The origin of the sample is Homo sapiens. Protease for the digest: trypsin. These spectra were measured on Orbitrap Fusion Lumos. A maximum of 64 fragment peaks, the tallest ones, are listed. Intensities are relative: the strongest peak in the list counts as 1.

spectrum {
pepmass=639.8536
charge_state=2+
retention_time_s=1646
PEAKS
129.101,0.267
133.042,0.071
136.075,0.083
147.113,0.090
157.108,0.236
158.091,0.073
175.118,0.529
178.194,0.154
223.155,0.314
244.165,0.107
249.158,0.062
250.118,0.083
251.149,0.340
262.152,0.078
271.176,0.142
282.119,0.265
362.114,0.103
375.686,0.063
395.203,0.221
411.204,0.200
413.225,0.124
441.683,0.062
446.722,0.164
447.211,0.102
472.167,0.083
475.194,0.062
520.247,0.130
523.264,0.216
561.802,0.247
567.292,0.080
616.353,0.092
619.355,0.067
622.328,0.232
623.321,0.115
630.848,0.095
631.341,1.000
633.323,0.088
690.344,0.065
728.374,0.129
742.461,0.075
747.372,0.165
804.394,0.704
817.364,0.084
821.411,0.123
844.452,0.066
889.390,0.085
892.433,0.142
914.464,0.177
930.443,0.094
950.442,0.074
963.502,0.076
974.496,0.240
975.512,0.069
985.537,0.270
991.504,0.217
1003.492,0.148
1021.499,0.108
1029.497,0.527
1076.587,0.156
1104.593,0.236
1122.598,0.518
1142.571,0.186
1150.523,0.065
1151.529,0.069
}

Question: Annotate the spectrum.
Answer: 175.118 is y1; 742.461 is y7; 985.537 is y10; 1122.598 is y11; 561.802 is y11^2+; 375.686 is b7^2+; 821.411 is b8; 411.204 is b8^2+; 892.433 is b9; 446.722 is b9^2+; 991.504 is b10; 1104.593 is b11; 157.108 is y1-H2O; 158.091 is y1-NH3; 271.176 is y2-NH3; 1076.587 is a11; 630.848 is precursor-H2O^2+; 631.341 is precursor-NH3^2+

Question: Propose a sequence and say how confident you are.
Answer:
1) RHGGENVAAVLR, 99%

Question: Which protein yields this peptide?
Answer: 2-hydroxyacyl-CoA lyase 2 (ILVBL, A1L0T0), residues 52 to 63.

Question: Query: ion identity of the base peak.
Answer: m/z 631.341 is assigned as precursor-NH3^2+, that is, the whole peptide after loss of ammonia.

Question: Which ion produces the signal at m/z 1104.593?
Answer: For m/z 1104.593, the assignment is b11: the first 11 residues (RHGGENVAAVL), charge 1+.

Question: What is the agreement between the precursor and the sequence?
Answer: The expected m/z is 639.8549, making the error -2.0 ppm.